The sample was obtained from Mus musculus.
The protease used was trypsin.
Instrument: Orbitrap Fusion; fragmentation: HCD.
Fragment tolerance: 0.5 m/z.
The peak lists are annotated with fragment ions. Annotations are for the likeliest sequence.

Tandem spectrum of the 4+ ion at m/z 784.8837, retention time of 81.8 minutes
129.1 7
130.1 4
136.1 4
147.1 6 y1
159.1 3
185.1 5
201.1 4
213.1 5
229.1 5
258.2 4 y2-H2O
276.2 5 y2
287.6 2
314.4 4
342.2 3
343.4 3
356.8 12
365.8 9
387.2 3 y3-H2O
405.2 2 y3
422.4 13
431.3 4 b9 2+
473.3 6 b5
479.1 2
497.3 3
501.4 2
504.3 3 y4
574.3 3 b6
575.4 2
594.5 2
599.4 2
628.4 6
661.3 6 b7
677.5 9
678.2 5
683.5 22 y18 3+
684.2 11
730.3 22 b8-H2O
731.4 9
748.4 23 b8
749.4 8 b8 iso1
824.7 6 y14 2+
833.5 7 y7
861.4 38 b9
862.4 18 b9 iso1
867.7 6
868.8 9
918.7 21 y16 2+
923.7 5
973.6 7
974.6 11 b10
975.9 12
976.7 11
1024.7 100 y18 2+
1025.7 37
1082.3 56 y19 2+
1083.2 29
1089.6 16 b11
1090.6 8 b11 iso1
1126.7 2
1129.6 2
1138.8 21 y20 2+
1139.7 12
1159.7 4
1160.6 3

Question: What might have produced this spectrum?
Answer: RGSGDTSSLIDPDTSLSELRESLSEVEEK (prob. 0.99)

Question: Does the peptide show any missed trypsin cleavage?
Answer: 2, located after R1 and R20.